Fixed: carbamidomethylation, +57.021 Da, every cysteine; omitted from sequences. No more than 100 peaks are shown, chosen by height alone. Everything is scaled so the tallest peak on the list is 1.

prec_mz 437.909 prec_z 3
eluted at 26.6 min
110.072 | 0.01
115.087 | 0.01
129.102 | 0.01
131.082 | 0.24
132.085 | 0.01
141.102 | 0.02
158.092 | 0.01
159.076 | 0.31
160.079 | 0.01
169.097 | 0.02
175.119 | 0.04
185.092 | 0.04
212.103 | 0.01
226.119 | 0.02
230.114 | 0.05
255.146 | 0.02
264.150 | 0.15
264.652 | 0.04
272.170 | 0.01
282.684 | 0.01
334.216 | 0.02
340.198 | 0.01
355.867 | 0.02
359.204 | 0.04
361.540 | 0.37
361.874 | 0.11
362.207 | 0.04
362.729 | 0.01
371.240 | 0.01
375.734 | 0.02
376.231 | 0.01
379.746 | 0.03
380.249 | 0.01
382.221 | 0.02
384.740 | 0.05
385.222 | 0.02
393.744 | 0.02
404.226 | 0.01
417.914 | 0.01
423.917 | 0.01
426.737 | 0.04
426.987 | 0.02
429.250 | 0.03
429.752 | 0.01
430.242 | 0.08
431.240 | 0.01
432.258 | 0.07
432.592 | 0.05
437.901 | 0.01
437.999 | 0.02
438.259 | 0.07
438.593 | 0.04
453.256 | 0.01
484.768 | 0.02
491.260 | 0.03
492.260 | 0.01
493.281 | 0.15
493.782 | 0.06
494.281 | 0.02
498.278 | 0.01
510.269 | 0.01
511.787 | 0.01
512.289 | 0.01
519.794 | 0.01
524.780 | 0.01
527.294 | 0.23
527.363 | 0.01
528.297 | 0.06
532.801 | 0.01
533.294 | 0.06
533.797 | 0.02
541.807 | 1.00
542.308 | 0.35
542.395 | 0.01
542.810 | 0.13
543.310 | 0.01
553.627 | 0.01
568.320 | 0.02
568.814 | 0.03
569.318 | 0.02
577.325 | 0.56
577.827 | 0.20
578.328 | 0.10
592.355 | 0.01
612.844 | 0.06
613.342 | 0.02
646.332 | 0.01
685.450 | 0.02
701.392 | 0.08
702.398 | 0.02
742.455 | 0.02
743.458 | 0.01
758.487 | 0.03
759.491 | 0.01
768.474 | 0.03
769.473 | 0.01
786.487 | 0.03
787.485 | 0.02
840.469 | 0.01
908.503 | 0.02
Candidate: SAAPQRPISTQR, probability 99%
Calculated mass: 1310.7055 Da
Intensity explained: 74%
Backbone bonds with an ion: 9 of 11
Species: Homo sapiens
Order taken from the database: P7-I8, T10-Q11
Fragment ions: a2 (131.08), a2 isotope (132.09), int(AP-CO) (141.10), y1-NH3 (158.09), b2 (159.08), b2 isotope (160.08), int(AP) (169.10), y1 (175.12), b3-H2O (212.10), int(PQ) (226.12), b3 (230.11), y9+++ (361.54), y9+++ isotope (361.87), y9+++ 2nd isotope (362.21), int(PQR) (382.22), y10+++ (385.22), y3 (404.23), y7++ (429.25), y7++ isotope (429.75), int(APQR) (453.26), y8-NH3++ (484.77), y4 (491.26), y4 isotope (492.26), y8++ (493.28), y8++ isotope (493.78), y8++ 2nd isotope (494.28), y9-H2O++ (532.80), y9-NH3++ (533.29), y9-NH3++ isotope (533.80), y9++ (541.81), y9++ isotope (542.31), y9++ 2nd isotope (542.81), y9++ 3rd isotope (543.31), y10-H2O++ (568.32), y10-NH3++ (568.81), y10-NH3++ isotope (569.32), y10++ (577.33), y10++ isotope (577.83), y10++ 2nd isotope (578.33), int(PQRPI) (592.36), y11++ (612.84), y11++ isotope (613.34), y6 (701.39), y6 isotope (702.40), y7-NH3 (840.47), b9 (908.50)

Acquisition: Sample species: Homo sapiens. Method used for fragmentation: HCD.